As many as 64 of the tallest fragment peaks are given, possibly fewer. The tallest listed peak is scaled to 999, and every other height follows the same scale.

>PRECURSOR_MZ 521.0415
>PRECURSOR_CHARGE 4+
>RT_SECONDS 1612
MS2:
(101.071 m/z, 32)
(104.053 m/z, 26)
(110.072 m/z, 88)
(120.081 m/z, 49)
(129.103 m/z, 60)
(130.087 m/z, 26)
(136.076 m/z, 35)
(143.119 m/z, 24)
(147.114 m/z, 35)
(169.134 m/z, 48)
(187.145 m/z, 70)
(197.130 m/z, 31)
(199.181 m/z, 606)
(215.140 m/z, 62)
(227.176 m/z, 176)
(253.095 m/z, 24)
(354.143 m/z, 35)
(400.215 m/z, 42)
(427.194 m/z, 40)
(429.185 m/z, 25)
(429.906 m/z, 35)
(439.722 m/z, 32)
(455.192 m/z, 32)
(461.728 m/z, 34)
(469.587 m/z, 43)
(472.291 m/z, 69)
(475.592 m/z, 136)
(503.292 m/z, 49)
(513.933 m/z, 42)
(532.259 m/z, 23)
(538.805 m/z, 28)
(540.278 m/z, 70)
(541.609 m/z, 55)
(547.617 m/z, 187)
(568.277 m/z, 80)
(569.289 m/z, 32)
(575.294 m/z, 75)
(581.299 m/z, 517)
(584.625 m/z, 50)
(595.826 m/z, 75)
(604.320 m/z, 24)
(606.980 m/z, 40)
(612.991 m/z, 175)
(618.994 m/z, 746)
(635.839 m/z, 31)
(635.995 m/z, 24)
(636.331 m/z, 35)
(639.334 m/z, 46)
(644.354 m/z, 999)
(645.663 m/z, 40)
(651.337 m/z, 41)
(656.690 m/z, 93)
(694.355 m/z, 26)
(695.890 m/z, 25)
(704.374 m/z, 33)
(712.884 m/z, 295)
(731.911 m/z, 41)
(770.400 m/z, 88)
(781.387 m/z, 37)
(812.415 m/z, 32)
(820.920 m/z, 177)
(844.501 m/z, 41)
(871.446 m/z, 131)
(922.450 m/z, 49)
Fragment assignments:
imm(H) 110.072
imm(F) 120.081
imm(Y) 136.076
int LT-CO 187.145
int LT-H2O 197.130
a2 199.181
int LT 215.140
b2 227.176
int DH 253.095
int TDH 354.143
y11 3+ 429.906
int TTDH 455.192
y12 3+ 475.592
y8 2+ 503.292
y13 3+ 513.933
y9 2+ 538.805
y14 3+ 547.617
y15 3+ 581.299
y10 2+ 595.826
y16 3+ 618.994
y11-NH3 2+ 635.839
y11 2+ 644.354
y17 3+ 656.690
y12-NH3 2+ 704.374
y12 2+ 712.884
y13 2+ 770.400
y14-NH3 2+ 812.415
y14 2+ 820.920
y15 2+ 871.446
Suggested sequence: LILTTDHPNAGPFIRYPR [high, 99%]
PTMs: none; Molecular formula: C96H149N27O25; Theoretical neutral mass: 2080.1218 Da; Matched intensity: 76%; Bond coverage: 10 of 17; Protein: Tungsten containing formylmethanofuran dehydrogenase, subunit A (fwdA, Q6LXU8); Position in protein: 379-396; Species: Methanococcus maripaludis; Observed mass: 2080.137 Da; Order taken from the database: G11-R18

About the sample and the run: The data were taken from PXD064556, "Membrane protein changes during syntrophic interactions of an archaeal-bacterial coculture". Organisms in this study: Nitratidesulfovibrio vulgaris str. Hildenborough and Methanococcus maripaludis S2. Recorded for this sample: material: whole cells; medium: CCMA medium, anaerobic, 37 °C; time: stationary phase. The digest was prepared with trypsin. Spectra were acquired by HCD fragmentation; the instrument was Orbitrap Exploris 480.